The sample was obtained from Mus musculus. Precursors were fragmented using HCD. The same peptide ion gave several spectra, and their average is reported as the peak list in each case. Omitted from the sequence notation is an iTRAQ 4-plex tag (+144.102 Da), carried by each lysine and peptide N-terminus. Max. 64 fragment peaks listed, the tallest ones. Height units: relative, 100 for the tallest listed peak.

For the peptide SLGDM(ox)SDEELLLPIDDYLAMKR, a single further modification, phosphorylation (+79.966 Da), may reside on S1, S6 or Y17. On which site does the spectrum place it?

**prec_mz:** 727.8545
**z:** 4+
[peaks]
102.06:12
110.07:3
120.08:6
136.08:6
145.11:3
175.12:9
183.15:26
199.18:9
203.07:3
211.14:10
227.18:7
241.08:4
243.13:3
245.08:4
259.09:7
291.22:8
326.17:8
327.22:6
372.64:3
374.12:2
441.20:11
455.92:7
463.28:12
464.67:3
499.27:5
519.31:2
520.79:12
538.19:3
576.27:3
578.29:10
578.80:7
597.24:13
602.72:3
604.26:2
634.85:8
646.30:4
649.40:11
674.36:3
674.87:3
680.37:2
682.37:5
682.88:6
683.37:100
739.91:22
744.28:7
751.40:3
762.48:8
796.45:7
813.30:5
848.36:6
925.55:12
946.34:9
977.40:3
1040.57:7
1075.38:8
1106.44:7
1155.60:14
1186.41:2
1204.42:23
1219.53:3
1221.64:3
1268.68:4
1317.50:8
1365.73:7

It sits on S1: S(ph)LGDM(ox)SDEELLLPIDDYLAMKR. b4 at 597.24 and b5 at 744.28 can be explained by S1 but not by S6. Putting the modification on S1 matches y10^2+ at 683.37, y11^2+ at 739.91 and b9 at 1204.42; putting it on Y17 does not.

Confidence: confident, 99%
What each peak is: 102.06: imm E, 136.08: imm Y, 145.11: intact tag, 175.12: y1, 183.15: internal LP-CO, 199.18: internal LL-CO, 203.07: internal SD, 211.14: internal LP, 227.18: internal LL, 241.08: internal EE-H2O, 243.13: internal EL, 245.08: internal DE, 259.09: internal EE, 326.17: internal PID, 327.22: b2-H3PO4, 374.12: internal DEE, 441.20: internal PIDD, 455.92: y10^3+, 463.28: y6^2+, 499.27: b4-H3PO4, 520.79: y7^2+, 597.24: b4, 604.26: internal PIDDY, 634.85: y9^2+, 646.30: b5-H3PO4, 649.40: y4, 674.36: y10-H2O^2+, 674.87: y10-H2O^2+ iso1, 683.37: y10^2+, 739.91: y11^2+, 744.28: b5, 762.48: y5, 796.45: y12^2+, 813.30: b6-H2O, 848.36: b7-H3PO4, 925.55: y6, 946.34: b7, 977.40: b8-H3PO4, 1040.57: y7, 1075.38: b8, 1106.44: b9-H3PO4, 1155.60: y8, 1186.41: b9-H2O, 1204.42: b9, 1219.53: b10-H3PO4, 1268.68: y9, 1317.50: b10, 1365.73: y10